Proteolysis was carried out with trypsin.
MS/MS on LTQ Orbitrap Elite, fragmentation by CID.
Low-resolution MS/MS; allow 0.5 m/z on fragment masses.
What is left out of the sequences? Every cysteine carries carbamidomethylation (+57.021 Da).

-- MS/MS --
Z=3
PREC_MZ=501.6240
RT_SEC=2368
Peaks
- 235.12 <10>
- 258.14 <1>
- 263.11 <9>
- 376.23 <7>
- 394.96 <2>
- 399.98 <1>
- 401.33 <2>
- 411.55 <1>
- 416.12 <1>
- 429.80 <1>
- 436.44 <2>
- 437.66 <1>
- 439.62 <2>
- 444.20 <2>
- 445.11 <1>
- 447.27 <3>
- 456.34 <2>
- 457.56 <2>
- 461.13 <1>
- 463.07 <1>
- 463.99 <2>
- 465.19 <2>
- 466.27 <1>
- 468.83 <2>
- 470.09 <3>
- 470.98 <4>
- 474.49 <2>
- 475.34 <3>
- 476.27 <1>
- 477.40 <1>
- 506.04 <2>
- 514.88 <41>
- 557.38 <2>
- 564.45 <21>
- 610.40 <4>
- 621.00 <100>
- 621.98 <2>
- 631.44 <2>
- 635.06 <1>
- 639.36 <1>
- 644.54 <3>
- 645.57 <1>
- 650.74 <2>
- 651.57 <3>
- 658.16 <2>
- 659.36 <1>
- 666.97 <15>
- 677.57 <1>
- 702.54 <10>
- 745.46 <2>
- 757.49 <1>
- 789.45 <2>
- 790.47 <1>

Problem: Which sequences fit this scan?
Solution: VYLVPGKGDVTINK
ID confidence: 99%

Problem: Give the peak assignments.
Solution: 235.12 (a2); 263.11 (b2); 376.23 (b3); 468.83 (y13(3+)); 514.88 (y10(2+) or b10(2+)); 564.45 (y11(2+)); 621.00 (y12(2+)); 702.54 (y13(2+))

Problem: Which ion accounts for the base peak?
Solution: Ion y12(2+) is the peak at m/z 621.00: the last 12 residues (LVPGKGDVTINK), charge 2+.

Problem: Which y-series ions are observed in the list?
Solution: y11, y12 and y13.

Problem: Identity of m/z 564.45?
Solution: The ion y11(2+) accounts for m/z 564.45: the last 11 residues (VPGKGDVTINK), charge 2+.